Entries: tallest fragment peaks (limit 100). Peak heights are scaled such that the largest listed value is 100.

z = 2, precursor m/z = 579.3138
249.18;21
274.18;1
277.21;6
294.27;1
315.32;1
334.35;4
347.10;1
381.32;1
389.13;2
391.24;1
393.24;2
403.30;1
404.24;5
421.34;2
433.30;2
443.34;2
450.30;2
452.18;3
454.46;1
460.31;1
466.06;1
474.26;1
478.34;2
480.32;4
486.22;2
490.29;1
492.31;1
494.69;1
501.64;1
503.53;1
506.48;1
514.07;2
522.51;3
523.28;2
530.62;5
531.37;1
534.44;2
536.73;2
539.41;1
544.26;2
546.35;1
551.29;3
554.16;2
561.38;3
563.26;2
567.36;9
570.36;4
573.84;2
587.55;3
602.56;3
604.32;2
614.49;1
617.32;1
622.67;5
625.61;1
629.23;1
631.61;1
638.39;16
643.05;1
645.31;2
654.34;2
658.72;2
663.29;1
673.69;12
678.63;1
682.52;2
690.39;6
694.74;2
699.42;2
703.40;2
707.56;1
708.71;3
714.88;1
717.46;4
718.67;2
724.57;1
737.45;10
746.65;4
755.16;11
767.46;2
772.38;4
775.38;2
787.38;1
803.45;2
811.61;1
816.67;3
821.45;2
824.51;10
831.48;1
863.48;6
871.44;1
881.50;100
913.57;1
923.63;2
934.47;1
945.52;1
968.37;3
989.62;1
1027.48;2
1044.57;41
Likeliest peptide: IYGSVAYGSIK
Confidence in the match: very high
Mods: none | Mass error: +0.2 ppm | Explained intensity: 56% | Bond coverage: 7 of 10 | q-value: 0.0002 | Precursor neutral mass: 1156.613 Da | Residues the ladder does not order: G8-K11
Fragment assignments: 249.18 a2 | 277.21 b2 | 334.35 b3 | 404.24 y4 | 421.34 b4 | 567.36 y5 | 570.36 prec-H2O++ | 638.39 y6 | 737.45 y7 | 824.51 y8 | 863.48 y9-H2O | 881.50 y9 | 1027.48 y10-NH3 | 1044.57 y10

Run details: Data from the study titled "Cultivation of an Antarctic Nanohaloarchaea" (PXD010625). The study cultivates the Antarctic nanohaloarchaeon Candidatus Nanohaloarchaeum antarcticus and shows it depends on the haloarchaeal host Halorubrum lacusprofundi. Proteomics of an enrichment co-culture rich in the nanohaloarchaeon assessed its metabolic pathways and the very large SPEARE protein. Protein from one culture was separated by gel electrophoresis into molecular-weight slices, and each slice was analysed. Conditions of this sample: run type: fraction series; organism: Candidatus Nanohaloarchaeum antarcticus with Halorubrum lacusprofundi (enrichment co-culture); material: cells (whole cell protein extract); extract: SDS-PAGE gel slice, in-gel trypsin digest; fraction: gel slice below 52 kDa. The proteins had been digested by trypsin. Instrument: Orbitrap Fusion Lumos. Fragments were measured at unit resolution, so match them within 0.5 m/z.